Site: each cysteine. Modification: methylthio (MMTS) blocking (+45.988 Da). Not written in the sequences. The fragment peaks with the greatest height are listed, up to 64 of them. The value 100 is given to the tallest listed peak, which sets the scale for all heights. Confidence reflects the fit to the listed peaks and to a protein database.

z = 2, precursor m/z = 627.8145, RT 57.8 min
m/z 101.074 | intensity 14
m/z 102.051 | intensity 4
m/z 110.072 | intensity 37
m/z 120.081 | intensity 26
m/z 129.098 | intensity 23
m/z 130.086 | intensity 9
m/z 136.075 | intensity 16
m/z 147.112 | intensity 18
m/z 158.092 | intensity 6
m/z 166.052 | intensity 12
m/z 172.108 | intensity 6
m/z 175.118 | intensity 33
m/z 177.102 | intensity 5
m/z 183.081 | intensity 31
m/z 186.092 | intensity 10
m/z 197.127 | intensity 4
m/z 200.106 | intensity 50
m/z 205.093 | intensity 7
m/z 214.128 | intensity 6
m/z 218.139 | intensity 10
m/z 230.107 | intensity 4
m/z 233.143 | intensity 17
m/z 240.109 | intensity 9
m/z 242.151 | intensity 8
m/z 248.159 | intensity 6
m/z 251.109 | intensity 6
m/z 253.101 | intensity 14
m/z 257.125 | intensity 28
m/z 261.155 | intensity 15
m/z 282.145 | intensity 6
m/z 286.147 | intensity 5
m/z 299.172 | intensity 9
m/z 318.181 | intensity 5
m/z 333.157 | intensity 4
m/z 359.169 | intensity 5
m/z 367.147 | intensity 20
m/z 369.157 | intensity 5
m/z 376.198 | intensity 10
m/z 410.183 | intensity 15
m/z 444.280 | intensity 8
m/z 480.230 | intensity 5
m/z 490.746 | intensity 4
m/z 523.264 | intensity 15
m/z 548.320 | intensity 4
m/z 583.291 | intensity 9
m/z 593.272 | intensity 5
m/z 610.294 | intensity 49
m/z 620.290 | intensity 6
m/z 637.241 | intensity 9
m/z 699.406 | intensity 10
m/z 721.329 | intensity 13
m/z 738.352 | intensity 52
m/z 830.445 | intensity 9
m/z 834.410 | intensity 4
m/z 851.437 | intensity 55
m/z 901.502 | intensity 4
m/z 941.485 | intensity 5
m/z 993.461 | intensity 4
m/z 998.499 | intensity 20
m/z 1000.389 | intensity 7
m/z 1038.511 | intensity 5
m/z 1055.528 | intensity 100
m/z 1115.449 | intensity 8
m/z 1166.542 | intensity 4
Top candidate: AQGFLQSGYQR
Confidence in the match: 0.99
Molecular formula: C55H83N17O17
Monoisotopic mass: 1253.6153 Da
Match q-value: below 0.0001
Protein's organism: Gallus gallus
Order taken from the database: A1-Q2, G8-Q10
Peak annotations: imm. F at 120.081, imm. Y at 136.075, y1-17 at 158.092, a2 at 172.108, y1 at 175.118, b2 at 200.106, internal LQ at 242.151, b3 at 257.125, y2-17 at 286.147, internal GFL at 318.181, internal QGF at 333.157, y8-18^2 at 490.746, y4 at 523.264, y10-18^2 at 583.291, y5-17 at 593.272, y5 at 610.294, y6-17 at 721.329, y6 at 738.352, y7-17 at 834.410, y7 at 851.437, y8 at 998.499, y9-17 at 1038.511, y9 at 1055.528

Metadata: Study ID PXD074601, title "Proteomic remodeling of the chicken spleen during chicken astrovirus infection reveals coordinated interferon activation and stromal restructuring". Sampled organism(s): Gallus gallus. Recorded for this sample: strain: specific-pathogen-free White Leghorn; material: spleen; time: 4 days post-infection. The peptides result from digestion with trypsin. Instrument = Q Exactive.